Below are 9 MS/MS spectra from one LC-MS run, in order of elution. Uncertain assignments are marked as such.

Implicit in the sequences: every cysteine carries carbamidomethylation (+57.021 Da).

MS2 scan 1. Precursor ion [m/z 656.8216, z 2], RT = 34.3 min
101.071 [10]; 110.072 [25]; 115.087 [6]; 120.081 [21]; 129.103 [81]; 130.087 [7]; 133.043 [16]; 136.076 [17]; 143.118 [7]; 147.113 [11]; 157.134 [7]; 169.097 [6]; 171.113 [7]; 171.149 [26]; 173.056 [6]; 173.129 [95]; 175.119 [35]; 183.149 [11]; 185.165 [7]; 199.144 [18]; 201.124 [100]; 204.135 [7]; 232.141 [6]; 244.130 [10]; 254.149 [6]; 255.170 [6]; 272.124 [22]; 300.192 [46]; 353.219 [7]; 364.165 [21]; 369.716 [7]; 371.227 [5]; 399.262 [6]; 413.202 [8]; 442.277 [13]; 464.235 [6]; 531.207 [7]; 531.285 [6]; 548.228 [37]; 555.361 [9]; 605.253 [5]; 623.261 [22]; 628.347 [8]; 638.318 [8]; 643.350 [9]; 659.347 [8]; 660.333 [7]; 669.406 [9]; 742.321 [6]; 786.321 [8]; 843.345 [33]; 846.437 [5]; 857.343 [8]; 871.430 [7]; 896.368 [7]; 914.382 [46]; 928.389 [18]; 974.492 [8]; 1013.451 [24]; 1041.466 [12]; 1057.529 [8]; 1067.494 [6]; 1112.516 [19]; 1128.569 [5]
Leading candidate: TVVVAGYGW[Oxidation]CGK [75%]
What each peak is: 129.10 y(1)-H2O, 130.09 y(1)-NH3, 133.04 immonium C(cam), 136.08 immonium Y, 143.12 internal VA-CO, 147.11 y(1), 171.11 internal VA, 171.15 internal VV-CO, 173.13 a(2), 199.14 internal VV, 201.12 b(2), 204.14 y(2), 300.19 b(3), 364.17 y(3), 399.26 b(4), 548.23 y(4)-H2O, 623.26 y(5), 786.32 y(6), 843.35 y(7), 914.38 y(8), 1013.45 y(9), 1112.52 y(10)

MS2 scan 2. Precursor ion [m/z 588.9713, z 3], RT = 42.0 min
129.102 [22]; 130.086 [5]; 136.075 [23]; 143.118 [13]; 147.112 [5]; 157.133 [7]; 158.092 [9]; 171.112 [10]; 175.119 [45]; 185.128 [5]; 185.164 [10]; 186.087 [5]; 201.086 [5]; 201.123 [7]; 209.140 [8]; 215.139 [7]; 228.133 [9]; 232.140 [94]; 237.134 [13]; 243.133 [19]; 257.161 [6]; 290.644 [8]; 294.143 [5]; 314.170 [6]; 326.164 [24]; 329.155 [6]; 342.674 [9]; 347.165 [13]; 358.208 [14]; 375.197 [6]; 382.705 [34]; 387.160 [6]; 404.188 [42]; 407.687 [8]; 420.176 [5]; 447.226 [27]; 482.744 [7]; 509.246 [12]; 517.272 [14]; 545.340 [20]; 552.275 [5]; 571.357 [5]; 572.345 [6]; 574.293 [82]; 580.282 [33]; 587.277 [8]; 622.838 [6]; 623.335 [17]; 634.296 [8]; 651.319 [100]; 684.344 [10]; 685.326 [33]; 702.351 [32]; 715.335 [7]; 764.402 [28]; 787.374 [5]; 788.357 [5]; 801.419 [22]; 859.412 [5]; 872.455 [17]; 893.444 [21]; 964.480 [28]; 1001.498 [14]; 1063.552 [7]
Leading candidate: HVTGNAAIEAVQGIGN[Deamidated]GR [99%]
Cleavages seen: 14 of 17
From protein: Pyridoxal-5'-phosphate-dependent enzyme, beta subunit (Moth_2000, Q2RGZ3)
Species: Moorella thermoacetica
Residues whose order the peaks leave open: H1-V2, T3-N5
What each peak is: 143.12 internal AV-CO, 157.13 internal AI-CO, 158.09 y(1)-NH3, 171.11 internal AV, 175.12 y(1), 185.13 internal AI, 186.09 internal NA, 201.09 internal EA, 201.12 internal VT, 209.14 a(2), 215.14 internal IE-CO, 228.13 internal VQ, 232.14 y(2), 237.13 b(2), 243.13 internal IE, 290.64 b(6)²⁺, 314.17 internal AIE, 326.16 b(7)²⁺, 329.16 y(3)-H2O, 347.17 y(3), 382.71 b(8)²⁺, 387.16 y(4)-NH3, 404.19 y(4), 447.23 b(9)²⁺, 482.74 b(10)²⁺, 509.25 b(5), 517.27 y(5), 574.29 y(6), 580.28 b(6), 634.30 b(7)-NH3, 651.32 b(7), 685.33 y(7)-NH3, 702.35 y(7), 764.40 b(8), 787.37 b(17)-NH3²⁺, 801.42 y(8), 872.46 y(9), 893.44 b(9), 964.48 b(10), 1001.50 y(10), 1063.55 b(11)

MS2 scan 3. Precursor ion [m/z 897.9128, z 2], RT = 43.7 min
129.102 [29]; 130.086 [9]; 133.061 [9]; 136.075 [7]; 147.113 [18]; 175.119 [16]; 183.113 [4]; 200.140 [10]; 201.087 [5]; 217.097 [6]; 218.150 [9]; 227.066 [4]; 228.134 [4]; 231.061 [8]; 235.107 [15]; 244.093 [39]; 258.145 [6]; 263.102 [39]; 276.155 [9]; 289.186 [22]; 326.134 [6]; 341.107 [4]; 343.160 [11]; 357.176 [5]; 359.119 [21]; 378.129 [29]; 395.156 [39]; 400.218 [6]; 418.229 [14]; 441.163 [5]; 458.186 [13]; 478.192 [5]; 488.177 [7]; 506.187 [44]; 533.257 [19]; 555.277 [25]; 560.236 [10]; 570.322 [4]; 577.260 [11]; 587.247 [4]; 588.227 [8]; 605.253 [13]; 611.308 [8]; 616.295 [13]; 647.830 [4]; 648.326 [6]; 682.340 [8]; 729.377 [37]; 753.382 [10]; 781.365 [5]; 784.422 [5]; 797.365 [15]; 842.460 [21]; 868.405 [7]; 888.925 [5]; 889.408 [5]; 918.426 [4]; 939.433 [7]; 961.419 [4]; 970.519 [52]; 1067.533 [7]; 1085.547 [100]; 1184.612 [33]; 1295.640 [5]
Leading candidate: DDAEGKFLHQYVDEK picked at isotope +1 [45%]
What each peak is: 129.10 y(1)-H2O, 130.09 y(1)-NH3, 136.08 immonium Y, 147.11 y(1), 231.06 b(2), 258.15 y(2)-H2O, 276.16 y(2), 781.37 y(6), 918.43 y(7)

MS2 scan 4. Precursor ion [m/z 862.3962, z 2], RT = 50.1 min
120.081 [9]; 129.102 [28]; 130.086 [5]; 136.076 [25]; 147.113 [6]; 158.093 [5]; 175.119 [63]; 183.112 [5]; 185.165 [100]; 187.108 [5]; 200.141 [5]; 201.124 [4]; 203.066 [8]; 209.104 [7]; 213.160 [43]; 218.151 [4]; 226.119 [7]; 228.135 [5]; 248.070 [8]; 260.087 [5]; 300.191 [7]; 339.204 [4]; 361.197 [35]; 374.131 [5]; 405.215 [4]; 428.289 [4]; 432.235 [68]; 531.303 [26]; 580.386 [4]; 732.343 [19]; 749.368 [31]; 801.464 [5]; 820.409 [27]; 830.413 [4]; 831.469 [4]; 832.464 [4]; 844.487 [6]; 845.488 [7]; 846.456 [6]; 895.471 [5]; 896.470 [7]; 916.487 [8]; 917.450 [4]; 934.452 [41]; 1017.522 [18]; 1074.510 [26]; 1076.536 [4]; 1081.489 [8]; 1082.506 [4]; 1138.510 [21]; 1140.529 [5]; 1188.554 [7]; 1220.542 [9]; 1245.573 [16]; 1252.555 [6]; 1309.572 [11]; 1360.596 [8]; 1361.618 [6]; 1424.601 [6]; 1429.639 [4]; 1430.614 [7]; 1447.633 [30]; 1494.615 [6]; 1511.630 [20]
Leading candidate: IVSDGNGM[Oxidation]NAW[Dioxidation]VAWR [90%]
Cleavages seen: 13 of 14
From protein: Lysozyme C (LYZ, P00698)
Species: Gallus gallus
Residues whose order the peaks leave open: I1-V2
What each peak is: 158.09 y(1)-NH3, 175.12 y(1), 185.17 a(2), 187.11 internal VS, 203.07 internal SD, 213.16 b(2), 260.09 internal SDG, 300.19 b(3), 361.20 y(2), 374.13 internal SDGN, 432.24 y(3), 531.30 y(4), 732.34 y(5)-NH3, 749.37 y(5), 820.41 y(6), 934.45 y(7), 1074.51 y(9)-CH4SO, 1081.49 y(8), 1138.51 y(9), 1188.55 y(10)-CH4SO, 1245.57 y(11)-CH4SO, 1252.56 y(10), 1309.57 y(11), 1360.60 y(12)-CH4SO, 1424.60 y(12), 1447.63 y(13)-CH4SO, 1494.62 y(13)-NH3, 1511.63 y(13)

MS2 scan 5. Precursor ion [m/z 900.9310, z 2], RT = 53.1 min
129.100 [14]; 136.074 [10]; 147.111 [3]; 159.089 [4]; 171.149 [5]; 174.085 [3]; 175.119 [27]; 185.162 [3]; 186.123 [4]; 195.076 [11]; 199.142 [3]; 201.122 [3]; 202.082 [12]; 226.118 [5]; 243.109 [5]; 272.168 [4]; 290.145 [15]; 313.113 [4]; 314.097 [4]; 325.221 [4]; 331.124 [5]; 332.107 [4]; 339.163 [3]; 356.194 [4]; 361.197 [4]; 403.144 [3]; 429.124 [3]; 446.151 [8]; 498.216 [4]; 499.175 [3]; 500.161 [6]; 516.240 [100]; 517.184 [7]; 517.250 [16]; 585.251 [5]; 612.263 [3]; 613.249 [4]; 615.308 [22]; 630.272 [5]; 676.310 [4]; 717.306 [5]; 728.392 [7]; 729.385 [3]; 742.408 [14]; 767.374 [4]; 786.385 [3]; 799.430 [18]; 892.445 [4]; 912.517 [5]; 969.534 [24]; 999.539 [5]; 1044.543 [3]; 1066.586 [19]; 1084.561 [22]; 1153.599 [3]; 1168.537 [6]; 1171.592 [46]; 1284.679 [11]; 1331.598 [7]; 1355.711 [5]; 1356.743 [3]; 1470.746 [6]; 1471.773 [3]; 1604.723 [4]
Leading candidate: NSEDALSN[Deamidated]GIALVPEDR [99%]
Cleavages seen: 14 of 16
From protein: Xylose import ATP-binding protein XylG (xylG, Q2RGX2)
Species: Moorella thermoacetica
Residues whose order the peaks leave open: N1-S2, P14-E15
What each peak is: 174.09 a(2), 175.12 y(1), 201.12 internal LS, 202.08 b(2), 290.15 y(2), 313.11 b(3)-H2O, 314.10 b(3)-NH3, 331.12 b(3), 332.11 internal SED, 403.14 internal SEDA, 429.12 b(4)-NH3, 446.15 b(4), 499.18 b(5)-H2O, 500.16 b(5)-NH3, 516.24 y(4), 517.18 b(5), 612.26 b(6)-H2O, 613.25 b(6)-NH3, 615.31 y(5), 630.27 b(6), 717.31 b(7), 728.39 y(6), 799.43 y(7), 912.52 y(8), 969.53 y(9), 1084.56 y(10), 1168.54 b(12)-H2O, 1171.59 y(11), 1284.68 y(12), 1355.71 y(13), 1470.75 y(14)

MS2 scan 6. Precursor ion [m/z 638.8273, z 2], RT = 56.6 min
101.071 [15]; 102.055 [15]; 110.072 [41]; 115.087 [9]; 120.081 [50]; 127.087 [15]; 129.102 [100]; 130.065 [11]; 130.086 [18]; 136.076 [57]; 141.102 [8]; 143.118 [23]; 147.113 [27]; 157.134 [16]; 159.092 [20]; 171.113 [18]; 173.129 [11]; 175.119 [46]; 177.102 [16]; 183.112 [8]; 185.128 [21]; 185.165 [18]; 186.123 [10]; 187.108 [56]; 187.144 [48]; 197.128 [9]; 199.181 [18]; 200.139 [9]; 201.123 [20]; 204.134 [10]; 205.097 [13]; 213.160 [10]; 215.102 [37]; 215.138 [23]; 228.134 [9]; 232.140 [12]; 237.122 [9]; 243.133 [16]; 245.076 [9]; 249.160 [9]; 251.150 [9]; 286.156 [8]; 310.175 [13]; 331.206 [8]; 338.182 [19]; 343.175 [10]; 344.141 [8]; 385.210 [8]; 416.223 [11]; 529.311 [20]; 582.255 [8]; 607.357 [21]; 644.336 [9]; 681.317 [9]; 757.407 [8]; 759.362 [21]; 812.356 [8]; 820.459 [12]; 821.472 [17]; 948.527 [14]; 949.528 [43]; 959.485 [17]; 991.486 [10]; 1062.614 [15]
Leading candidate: GFISLN[Deamidated]DIPSGR [99%]
Cleavages seen: 8 of 11
From protein: M18 family aminopeptidase (Moth_0123, Q2RM77)
Species: Moorella thermoacetica
Residues whose order the peaks leave open: G1-F2, S4-L5, P9-S10
What each peak is: 120.08 immonium F, 175.12 y(1), 177.10 a(2), 205.10 b(2), 232.14 y(2), 416.22 y(4), 529.31 y(5), 644.34 y(6), 759.36 y(7), 959.49 y(9)

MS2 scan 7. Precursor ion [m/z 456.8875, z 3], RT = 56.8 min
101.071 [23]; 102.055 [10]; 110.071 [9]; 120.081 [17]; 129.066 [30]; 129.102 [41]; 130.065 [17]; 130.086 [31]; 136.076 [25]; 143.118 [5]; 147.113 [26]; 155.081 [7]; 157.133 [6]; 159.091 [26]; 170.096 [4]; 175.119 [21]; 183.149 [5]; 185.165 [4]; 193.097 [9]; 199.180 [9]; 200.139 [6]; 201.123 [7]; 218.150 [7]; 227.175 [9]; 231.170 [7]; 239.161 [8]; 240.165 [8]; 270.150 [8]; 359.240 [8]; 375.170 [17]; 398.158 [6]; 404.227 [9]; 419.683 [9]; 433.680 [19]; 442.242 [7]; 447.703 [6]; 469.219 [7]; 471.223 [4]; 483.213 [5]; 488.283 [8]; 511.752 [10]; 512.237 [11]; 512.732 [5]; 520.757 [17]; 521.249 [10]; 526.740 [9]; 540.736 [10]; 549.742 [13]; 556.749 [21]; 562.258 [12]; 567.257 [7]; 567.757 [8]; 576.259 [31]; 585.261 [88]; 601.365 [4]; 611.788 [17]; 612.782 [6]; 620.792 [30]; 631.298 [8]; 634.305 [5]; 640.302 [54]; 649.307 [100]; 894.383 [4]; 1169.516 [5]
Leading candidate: AGAEVALSEVWAK and a calcium ion in place of two protons (+37.947 Da), position not fixed by the fragments [90%]
What each peak is: 101.07 a(2), 102.06 immonium E, 129.07 b(2), 129.10 y(1)-H2O, 130.09 y(1)-NH3, 147.11 y(1), 159.09 immonium W, 200.14 y(2)-H2O, 201.12 y(2)-NH3, 218.15 y(2), 404.23 y(3), 471.22 y(8)²⁺, 511.75 y(9)-H2O²⁺, 520.76 y(9)²⁺, 611.79 y(11)-H2O²⁺, 620.79 y(11)²⁺, 640.30 y(12)-H2O²⁺, 649.31 y(12)²⁺

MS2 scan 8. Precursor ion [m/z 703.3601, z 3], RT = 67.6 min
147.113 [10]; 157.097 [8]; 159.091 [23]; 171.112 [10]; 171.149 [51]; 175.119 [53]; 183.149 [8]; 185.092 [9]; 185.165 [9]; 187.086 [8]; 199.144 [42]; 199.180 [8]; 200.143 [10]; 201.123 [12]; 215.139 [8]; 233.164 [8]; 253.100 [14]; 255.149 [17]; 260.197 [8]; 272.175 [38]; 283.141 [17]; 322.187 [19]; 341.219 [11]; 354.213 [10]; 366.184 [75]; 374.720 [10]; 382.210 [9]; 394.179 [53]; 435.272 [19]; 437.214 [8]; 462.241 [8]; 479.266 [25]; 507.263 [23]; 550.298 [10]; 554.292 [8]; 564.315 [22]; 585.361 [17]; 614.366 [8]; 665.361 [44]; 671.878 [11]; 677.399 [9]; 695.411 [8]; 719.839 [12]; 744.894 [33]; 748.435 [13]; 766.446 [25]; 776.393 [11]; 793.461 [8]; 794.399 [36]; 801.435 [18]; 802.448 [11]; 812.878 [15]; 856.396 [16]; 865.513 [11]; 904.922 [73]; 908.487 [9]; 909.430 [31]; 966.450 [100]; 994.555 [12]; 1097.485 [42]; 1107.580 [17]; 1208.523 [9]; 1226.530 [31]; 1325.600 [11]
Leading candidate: VVLGAGPTAVEM[Oxidation]GDETELFR picked at isotope +1 [90%]
Cleavages seen: 13 of 19
From protein: Corrinoid/iron-sulfur protein large subunit (acsC, Q07340)
Species: Moorella thermoacetica
Residues whose order the peaks leave open: L3-T8
What each peak is: 171.15 a(2), 175.12 y(1), 199.14 b(2), 283.14 internal GAGP, 322.19 y(2), 341.22 internal VLGA, 435.27 y(3), 564.32 y(4), 665.36 y(5), 677.40 b(8)-H2O, 695.41 b(8), 748.44 b(9)-H2O, 766.45 b(9), 776.39 y(6)-H2O, 794.40 y(6), 865.51 b(10), 909.43 y(7), 966.45 y(8), 994.56 b(11)

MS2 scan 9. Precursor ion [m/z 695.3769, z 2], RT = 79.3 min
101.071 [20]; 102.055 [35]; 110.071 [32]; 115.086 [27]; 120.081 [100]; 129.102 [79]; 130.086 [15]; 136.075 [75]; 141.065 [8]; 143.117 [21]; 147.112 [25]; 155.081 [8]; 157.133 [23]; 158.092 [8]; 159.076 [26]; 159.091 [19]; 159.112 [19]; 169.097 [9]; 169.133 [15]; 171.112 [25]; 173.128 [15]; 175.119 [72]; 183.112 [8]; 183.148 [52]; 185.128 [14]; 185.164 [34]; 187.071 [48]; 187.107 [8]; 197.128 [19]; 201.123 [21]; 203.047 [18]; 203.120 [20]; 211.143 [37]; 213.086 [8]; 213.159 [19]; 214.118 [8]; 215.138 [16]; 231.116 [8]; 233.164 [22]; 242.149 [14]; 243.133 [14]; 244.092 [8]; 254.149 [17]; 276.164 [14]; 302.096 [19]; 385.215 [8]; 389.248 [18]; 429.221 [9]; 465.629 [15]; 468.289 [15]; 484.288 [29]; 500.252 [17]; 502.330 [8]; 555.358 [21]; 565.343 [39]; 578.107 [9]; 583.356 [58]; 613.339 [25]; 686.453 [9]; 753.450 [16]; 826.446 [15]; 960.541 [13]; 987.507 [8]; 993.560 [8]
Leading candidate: EGIQ[Deamidated]QM[Oxidation]LAILTR [45%]; EGIQQ[Deamidated]M[Oxidation]LAILTR [25%]; EGIQQM[Oxidation]LAILTR picked at isotope +1 [15%]
The extra dalton could be deamidation or an isotope peak.
What each peak is (top candidate): 101.07 immonium Q, 102.06 a(1), 158.09 y(1)-NH3, 159.08 a(2), 175.12 y(1), 187.07 b(2), 276.16 y(2), 389.25 y(3), 502.33 y(4), 555.36 y(5)-H2O, 686.45 y(6)

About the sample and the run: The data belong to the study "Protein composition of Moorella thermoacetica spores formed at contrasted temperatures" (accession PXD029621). Taxonomy: Moorella thermoacetica ATCC 39073. Spores lysed by bead beating, proteins given a short SDS-PAGE migration and in-gel trypsin digestion; nanoLC C18 75-min gradient on a Q Exactive Plus, data-dependent HCD, label-free spectral counting. Sample conditions: strain: ATCC 39073; material: spores; treatment: sporulation at 55 °C; medium: meat liver agar; extract: total spore protein extract. Digestion was done with trypsin. Recorded with HCD fragmentation (instrument: Exactive Plus).